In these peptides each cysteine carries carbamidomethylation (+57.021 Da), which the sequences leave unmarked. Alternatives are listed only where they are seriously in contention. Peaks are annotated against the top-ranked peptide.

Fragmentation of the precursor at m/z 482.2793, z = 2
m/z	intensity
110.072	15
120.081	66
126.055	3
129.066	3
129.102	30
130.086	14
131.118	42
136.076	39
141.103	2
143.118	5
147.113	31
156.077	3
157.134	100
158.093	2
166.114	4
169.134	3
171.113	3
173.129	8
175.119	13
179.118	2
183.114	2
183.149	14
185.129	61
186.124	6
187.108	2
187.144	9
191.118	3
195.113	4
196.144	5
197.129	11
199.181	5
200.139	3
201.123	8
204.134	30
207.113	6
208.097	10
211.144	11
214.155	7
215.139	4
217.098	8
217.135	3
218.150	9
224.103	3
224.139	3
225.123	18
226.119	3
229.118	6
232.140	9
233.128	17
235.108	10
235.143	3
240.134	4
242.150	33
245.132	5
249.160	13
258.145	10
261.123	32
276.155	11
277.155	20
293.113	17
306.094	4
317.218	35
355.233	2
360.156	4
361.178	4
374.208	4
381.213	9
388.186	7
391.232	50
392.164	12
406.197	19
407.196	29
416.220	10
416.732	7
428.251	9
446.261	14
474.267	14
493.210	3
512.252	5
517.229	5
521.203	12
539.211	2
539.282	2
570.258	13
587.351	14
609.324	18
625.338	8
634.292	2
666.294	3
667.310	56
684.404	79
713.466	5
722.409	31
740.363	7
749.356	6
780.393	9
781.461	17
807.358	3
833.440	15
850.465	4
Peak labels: 147.11 is y1 +K, 204.13 is y2 +G, 317.22 is y3 +L, 446.26 is y4 +E, 609.32 is y5 +Y, 722.41 is y6 +L, 850.47 is y7 +Q, 242.15 is b2 +LQ, 355.23 is b3 +L, 129.10 is y1-H2O, 130.09 is y1-NH3, 186.12 is y2-H2O, 187.11 is y2-NH3, 428.25 is y4-H2O, 833.44 is y7-NH3, 416.73 is y7-H2O++, 224.14 is b2-H2O, 225.12 is b2-NH3, 214.16 is a2, 388.19 is internal-LYE-H2O, 406.20 is internal-LYE, 136.08 is imm Y
Sequences that fit:
#1 LQLYELGK, high
Formula: C45H74N10O13
Monoisotopic mass: 962.5437 Da
Precursor mass error: +0.4 ppm
Backbone bonds with an ion: 7 of 7
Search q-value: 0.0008
Stretches of unproven order: none

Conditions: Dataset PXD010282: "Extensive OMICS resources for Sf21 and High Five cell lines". The study covers Spodoptera frugiperda and Trichoplusia ni. The sample: strain: Sf21; material: cells; extract: tryptic peptides, high pH reversed-phase prefractionated; method: MaxQuant Andromeda peak list, HCD FTMS. Digestion: trypsin. Processing: isotope clusters collapsed and converted to charge 1; other peaks left as measured.